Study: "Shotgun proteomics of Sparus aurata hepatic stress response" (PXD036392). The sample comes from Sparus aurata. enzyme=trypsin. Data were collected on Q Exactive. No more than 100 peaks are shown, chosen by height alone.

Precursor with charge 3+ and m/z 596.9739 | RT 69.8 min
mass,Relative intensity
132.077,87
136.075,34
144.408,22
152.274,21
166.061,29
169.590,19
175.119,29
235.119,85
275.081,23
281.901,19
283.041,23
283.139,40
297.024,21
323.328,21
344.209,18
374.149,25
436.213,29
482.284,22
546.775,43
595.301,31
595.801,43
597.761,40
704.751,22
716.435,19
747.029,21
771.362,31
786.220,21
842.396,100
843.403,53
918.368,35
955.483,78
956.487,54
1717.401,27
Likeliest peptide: NC[Carbamidomethyl]VILPHIASASYSTR
Probability correct: 99%
Alternative assignments: none
Explained intensity: 46%; Bond coverage: 8 of 15; From protein: Glyoxylate reductase/hydroxypyruvate reductase (grhprb, A0A671UIE2); Protein positions: 325-340; Species: Sparus aurata; Residues whose order the peaks leave open: N1-C2, S10-T15
What each peak is:
y1: 175.119
y7: 771.362
y8: 842.396
y9: 955.483
y10 2+: 546.775
y11 2+: 595.301
b2: 275.081
b3: 374.149
immonium Y: 136.075
y11 2+ isotope: 595.801
y8 isotope: 843.403
y9 isotope: 956.487